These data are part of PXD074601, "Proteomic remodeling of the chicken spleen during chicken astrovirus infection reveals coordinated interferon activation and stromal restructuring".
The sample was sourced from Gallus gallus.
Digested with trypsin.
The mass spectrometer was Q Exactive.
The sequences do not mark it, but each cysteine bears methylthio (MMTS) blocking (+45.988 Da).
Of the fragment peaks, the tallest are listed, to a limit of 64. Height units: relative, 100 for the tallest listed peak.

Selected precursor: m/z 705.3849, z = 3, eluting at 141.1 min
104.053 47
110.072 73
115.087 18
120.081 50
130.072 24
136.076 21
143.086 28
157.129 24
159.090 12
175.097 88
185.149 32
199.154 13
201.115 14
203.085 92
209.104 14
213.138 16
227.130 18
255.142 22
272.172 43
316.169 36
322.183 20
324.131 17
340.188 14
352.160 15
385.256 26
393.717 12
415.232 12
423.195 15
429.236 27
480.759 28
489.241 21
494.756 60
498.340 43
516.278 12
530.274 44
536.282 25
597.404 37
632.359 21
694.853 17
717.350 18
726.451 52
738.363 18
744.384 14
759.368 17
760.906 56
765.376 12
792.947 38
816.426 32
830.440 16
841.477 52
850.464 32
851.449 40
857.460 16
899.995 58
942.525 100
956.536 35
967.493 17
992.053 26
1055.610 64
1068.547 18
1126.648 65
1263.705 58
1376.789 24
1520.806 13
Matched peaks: y2 = 272.17, y3 = 385.26, y4 = 498.34, y5 = 597.40, y6 = 726.45, y7 = 841.48, y8 = 942.53, y9 = 1055.61, y10 = 1126.65, y11 = 1263.71, y11^2+ = 632.36, y12 = 1376.79, y14^2+ = 792.95, y15^2+ = 850.46, y16^2+ = 900.00, y17^2+ = 956.54, y18^2+ = 992.05, b2 = 203.09, b3 = 316.17, b7 = 738.36, b8 = 851.45, b9^2+ = 494.76, b13^2+ = 694.85, b14^2+ = 759.37, y2-NH3 = 255.14, int HA = 209.10, int DHA = 324.13, int VDH = 352.16, M immonium = 104.05, H immonium = 110.07
Peptide: MAIVDHALHALTDEVIIPR
Confidence: 0.99
Chemical formula: C94H156N26O27S
Calculated mass: 2113.1354 Da
Mass error: -1.2 ppm
Backbone bonds with an ion: 16 of 18
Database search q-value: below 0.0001
Measured neutral mass: 2113.133 Da
Order taken from the database: H6-A7, P18-R19
Probable co-eluting peptide: AAATFQPELLTHILDGGAER (3+), giving y5 = 489.24, y7 = 717.35, y8 = 830.44, y9 = 967.49, y10 = 1068.55, y14 = 1520.81